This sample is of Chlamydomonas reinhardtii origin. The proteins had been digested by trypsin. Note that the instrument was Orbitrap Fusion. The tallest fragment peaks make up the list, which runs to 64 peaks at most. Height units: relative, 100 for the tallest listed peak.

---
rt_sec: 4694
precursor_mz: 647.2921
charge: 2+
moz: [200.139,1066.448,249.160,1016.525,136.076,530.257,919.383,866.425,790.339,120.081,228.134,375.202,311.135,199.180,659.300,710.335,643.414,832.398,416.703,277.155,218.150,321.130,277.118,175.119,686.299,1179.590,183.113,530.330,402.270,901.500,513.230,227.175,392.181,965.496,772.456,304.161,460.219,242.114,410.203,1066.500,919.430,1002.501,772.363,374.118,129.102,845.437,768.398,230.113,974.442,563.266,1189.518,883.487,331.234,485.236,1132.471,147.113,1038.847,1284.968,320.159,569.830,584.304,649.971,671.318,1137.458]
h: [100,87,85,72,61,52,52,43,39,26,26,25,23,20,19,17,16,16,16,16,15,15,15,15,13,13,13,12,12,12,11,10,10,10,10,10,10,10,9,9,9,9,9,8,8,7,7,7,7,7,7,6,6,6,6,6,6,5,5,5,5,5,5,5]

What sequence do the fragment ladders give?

Precursor m/z 647.2921, charge 2+, neutral mass 1292.570 Da.

y ions read from the C-terminal end; the starting point is water plus a proton (19.018):
y1 175.119: +156.101 = R
y2 304.161: +129.042 = E
y4 530.257: +226.096 = a gap that fits E + P (order open)
y5 659.300: +129.043 = E
y6 790.339: +131.039 = M
y7 919.383: +129.044 = E
y8 1066.448: +147.065 = F
Intact peptide (MH+) less the final y ion: 227.13 = a gap that fits A + R, or L/I + N, or Q + V (order open)

The b series goes from the N-terminus, and its starting value is a proton (1.007):
b2 228.134: +227.127 = a gap that fits A + R, or L/I + N, or Q + V (order open)
b3 375.202: +147.068 = F

That gives [227.127]FEME[226.096]ER; these steps do not settle the rest.

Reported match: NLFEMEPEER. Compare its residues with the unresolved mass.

227.127: NL, 227.127 by calculation
226.096: PE, 226.095 by calculation
The whole peptide comes to 1292.571 Da, against 1292.570 measured.

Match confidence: almost certain
Peak assignments:
- Imm-F, 120.081
- y1, 175.119
- a2, 200.139
- b2, 228.134
- y2, 304.161
- b3, 375.202
- y4-NH3, 513.230
- y4, 530.257
- y5, 659.300
- y6, 790.339
- y7, 919.383
- y8, 1066.448